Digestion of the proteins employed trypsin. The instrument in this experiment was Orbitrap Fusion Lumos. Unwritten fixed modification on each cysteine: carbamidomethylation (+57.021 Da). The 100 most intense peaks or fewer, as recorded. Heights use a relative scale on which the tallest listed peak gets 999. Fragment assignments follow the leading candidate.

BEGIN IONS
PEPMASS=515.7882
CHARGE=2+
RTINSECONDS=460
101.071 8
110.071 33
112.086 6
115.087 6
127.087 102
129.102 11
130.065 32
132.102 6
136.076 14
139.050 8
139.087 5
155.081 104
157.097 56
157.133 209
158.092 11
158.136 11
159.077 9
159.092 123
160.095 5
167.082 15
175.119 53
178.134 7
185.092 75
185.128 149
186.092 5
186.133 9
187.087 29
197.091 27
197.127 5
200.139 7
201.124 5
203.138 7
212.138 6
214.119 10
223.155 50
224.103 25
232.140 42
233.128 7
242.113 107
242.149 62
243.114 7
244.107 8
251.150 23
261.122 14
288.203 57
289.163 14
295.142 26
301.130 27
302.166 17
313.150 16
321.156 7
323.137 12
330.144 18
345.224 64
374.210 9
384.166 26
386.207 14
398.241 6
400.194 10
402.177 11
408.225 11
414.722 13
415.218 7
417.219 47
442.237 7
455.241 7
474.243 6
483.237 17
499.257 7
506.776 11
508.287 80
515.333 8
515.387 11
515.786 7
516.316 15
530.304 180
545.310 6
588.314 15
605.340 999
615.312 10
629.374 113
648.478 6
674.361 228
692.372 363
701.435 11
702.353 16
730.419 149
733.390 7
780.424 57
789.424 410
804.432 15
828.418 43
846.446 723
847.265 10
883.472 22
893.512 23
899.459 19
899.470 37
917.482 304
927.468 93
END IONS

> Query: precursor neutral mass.
Mass (neutral) 1029.562 Da, computed as (m/z − 1.00728) × 2.

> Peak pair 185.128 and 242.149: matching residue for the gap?
The spacing comes out at 57.021. That corresponds to glycine (G), residue mass 57.021.

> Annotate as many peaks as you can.
175.119 y1+ +R, 232.140 y2+ +G, 345.224 y3+ +L, 508.287 y4+ +Y, 605.340 y5+ +P, 692.372 y6+ +S, 789.424 y7+ +P, 846.446 y8+ +G, 917.482 y9+ +A, 185.128 b2+ +LA, 242.149 b3+ +G, 158.092 y1-NH3+, 588.314 y5-NH3+, 674.361 y6-H2O+, 386.207 y7-H2O++, 414.722 y8-H2O++, 415.218 y8-NH3++, 899.470 y9-H2O+, 408.225 b5-H2O+, 157.133 a2+, 515.786 precursor++, 127.087 int(GP-CO), 155.081 int(GP), 157.097 int(PS-CO), 167.082 int(PS-H2O), 185.092 int(PS), 224.103 int(GPS-H2O), 233.128 int(PY-CO), 242.113 int(GPS), 261.122 int(PY), 313.150 int(AGPS), 374.210 int(PYL), 615.312 int(PSPYLG), 112.086 immonium R-NH3, 136.076 immonium Y, 158.136 a2+ 13C, 186.133 b2+ 13C, 243.114 int(GPS) 13C

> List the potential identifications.
LAGPSPYLGR
Probability: 99%

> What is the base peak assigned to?
Peak m/z 605.340 -> y5+: the last 5 residues (PYLGR), charge 1+.